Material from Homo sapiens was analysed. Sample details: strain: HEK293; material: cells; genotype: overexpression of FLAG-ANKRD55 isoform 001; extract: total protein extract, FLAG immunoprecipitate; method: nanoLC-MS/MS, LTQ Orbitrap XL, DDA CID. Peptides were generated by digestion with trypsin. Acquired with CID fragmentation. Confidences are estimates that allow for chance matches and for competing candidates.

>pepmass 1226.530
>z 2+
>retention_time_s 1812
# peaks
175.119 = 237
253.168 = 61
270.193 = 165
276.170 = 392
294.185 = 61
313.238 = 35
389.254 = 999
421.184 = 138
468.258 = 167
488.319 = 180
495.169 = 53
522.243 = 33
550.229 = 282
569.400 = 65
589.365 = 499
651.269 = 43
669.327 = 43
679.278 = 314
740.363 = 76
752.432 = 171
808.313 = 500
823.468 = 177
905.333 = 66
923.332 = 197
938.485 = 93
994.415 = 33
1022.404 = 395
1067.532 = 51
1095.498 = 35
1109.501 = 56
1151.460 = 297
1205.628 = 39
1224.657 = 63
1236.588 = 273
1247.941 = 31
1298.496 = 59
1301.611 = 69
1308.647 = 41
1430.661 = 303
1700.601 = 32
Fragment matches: 389.254: y3; 808.313: b6; 589.365: y5; 1022.404: b8; 276.170: y2; 679.278: b5; 1430.661: y12; 1151.460: b9; 550.229: b4; 175.119: y1; 923.332: b7; 488.319: y4; 823.468: y7; 752.432: y6; 270.193: b2; 421.184: b3; 938.485: y8; 1301.611: y11; 905.333: b7-18; 253.168: b2-17; 1298.496: b10; 1067.532: y9; 994.415: a8; 1700.601: b14
Sequence: IRC(+47.98)EEEDVEM(+15.99)SEDAYTVLTR
ID confidence: very likely
Explained intensity: 84% | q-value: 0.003 | Protein match: RuvB-like 2 (RUVBL2, Q9Y230) | Protein's organism: Homo sapiens | Neutral mass: 2451.045 Da